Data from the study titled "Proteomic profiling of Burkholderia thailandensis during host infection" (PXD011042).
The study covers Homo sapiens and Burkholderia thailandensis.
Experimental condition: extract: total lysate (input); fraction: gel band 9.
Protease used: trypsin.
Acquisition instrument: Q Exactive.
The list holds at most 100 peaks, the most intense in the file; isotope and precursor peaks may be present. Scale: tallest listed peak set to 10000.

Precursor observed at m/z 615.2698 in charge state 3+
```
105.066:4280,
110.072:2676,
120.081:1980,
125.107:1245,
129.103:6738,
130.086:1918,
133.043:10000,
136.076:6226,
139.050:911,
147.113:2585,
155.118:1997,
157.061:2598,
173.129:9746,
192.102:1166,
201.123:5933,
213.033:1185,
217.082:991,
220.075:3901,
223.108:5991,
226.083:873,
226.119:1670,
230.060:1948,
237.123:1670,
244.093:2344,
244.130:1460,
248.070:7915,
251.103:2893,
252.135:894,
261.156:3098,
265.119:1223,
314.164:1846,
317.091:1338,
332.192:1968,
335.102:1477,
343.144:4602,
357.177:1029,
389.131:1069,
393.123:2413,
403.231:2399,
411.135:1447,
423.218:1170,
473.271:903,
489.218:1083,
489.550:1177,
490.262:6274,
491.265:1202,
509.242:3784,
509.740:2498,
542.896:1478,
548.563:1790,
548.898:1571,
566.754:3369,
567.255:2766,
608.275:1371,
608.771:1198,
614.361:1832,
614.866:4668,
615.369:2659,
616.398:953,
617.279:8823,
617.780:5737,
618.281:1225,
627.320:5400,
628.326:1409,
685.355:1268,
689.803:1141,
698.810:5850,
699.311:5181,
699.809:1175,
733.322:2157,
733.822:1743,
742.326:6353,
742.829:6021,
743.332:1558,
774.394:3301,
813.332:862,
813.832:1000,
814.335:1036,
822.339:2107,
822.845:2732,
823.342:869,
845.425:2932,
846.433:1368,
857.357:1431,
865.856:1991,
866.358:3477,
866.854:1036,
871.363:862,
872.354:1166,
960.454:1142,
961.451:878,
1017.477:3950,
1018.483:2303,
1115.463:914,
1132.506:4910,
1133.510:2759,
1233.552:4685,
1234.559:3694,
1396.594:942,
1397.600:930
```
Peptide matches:
* LSC[Carbamidomethyl]SYTDGDAFHSAANK, 0.99
Modifications: carbamidomethylation on C3
Precursor error: +1.8 ppm
Share of listed intensity explained: 85%
Backbone bonds with an ion: 16 of 16
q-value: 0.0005
Protein's organism: Burkholderia thailandensis
Precursor neutral mass: 1842.788 Da
Order taken from the database: none
Identified fragments: y1 147.11, y2 261.16, y3 332.19, y4 403.23, y5 490.26, y6 627.32, y6++ 314.16, y7 774.39, y8 845.43, y8++ 423.22, y9 960.45, y10 1017.48, y10++ 509.24, y11 1132.51, y11++ 566.75, y12 1233.55, y12++ 617.28, y13++ 698.81, y14++ 742.33, y15++ 822.34, y15+++ 548.56, y16++ 865.86, b2 201.12, y1-H2O 129.10, y1-NH3 130.09, y2-NH3 244.13, y5-NH3++ 237.12, y11-NH3 1115.46, y12-H2O++ 608.28, y13-H2O++ 689.80, y14-H2O++ 733.32, y15-H2O++ 813.33, y15-NH3++ 813.83, b3-H2O 343.14, a2 173.13, int. TD 217.08, int. SC[Carbamidomethyl]-CO 220.08, int. SY-CO 223.11, int. SC[Carbamidomethyl]-H2O 230.06, int. GDA 244.09, int. SC[Carbamidomethyl] 248.07, int. SY 251.10, int. YT 265.12, int. SC[Carbamidomethyl]S-H2O 317.09, int. SC[Carbamidomethyl]S 335.10, int. TDGD 389.13, int. C[Carbamidomethyl]SY-H2O 393.12, int. C[Carbamidomethyl]SY 411.14, immonium H 110.07, immonium F 120.08, immonium C(cam) 133.04, immonium Y 136.08, y5 M+1 491.27, y10++ M+1 509.74, y15+++ M+1 548.90, y11++ M+1 567.26, y12-H2O++ M+1 608.77, y12++ M+1 617.78, y12++ M+2 618.28, y6 M+1 628.33, y13++ M+1 699.31, y13++ M+2 699.81, y14-H2O++ M+1 733.82, y14++ M+1 742.83, y14++ M+2 743.33, y15-NH3++ M+1 814.34, y15++ M+1 822.85, y15++ M+2 823.34, y8 M+1 846.43, y16++ M+1 866.36, y16++ M+2 866.85, y9 M+1 961.45, y10 M+1 1018.48, y11 M+1 1133.51, y12 M+1 1234.56